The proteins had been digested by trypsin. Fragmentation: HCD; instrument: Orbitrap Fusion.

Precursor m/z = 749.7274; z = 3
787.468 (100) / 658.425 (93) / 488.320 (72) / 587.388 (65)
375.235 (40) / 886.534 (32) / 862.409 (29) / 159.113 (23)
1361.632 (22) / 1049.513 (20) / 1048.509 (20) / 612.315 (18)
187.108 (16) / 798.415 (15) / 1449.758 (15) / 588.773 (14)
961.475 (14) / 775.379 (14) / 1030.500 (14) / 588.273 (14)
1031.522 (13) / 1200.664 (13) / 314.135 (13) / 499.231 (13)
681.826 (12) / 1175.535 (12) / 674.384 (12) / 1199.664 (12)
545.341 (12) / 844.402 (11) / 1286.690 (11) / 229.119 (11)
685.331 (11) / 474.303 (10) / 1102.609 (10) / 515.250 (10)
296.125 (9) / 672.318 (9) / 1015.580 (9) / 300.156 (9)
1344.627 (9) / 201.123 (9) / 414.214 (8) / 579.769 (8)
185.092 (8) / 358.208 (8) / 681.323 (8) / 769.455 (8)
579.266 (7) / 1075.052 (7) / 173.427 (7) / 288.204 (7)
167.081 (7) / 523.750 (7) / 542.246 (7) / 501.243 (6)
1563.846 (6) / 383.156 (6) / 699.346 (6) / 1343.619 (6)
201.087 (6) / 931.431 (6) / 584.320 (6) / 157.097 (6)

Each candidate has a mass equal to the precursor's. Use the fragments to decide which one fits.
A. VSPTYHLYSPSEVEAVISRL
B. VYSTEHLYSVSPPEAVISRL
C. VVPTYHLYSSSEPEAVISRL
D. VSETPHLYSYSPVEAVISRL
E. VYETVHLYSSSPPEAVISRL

A; VSPTYHLYSPSEVEAVISRL. Totals of matched b and y ions: 19 for A, 6 for B, 6 for C, 10 for D and 6 for E.

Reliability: very high
Identified fragments: 787.468 [y7]; 658.425 [y6]; 488.320 [y4]; 587.388 [y5]; 375.235 [y3]; 886.534 [y8]; 159.113 [a2]; 1361.632 [b12]; 1049.513 [b9 13C]; 1048.509 [b9]; 612.315 [int(PTYHL)]; 187.108 [b2]; 798.415 [b7]; 1449.758 [y13]; 961.475 [b8]; 775.379 [int(PTYHLY)]; 1030.500 [b9-H2O]; 1200.664 [y11 13C]; 314.135 [int(PSE)]; 499.231 [int(PTYH)]; 681.826 [b12(2+) 13C]; 1199.664 [y11]; 1286.690 [y12]; 229.119 [int(EV)]; 685.331 [b6]; 1102.609 [y10]; 296.125 [int(PSE-H2O)]; 672.318 [b12-H2O(2+)]; 1015.580 [y9]; 300.156 [int(VEA)]; 1344.627 [b12-H2O 13C]; 201.123 [int(IS)]; 414.214 [int(YHL)]; 185.092 [int(SP)]; 358.208 [y3-NH3]; 681.323 [b12(2+)]; 769.455 [y7-H2O]; 288.204 [y2]; 167.081 [int(SP-H2O)]; 542.246 [int(PSEVE)]; 501.243 [int(HLYS)]; 1343.619 [b12-H2O]; 201.087 [int(EA)]; 157.097 [int(SP-CO)]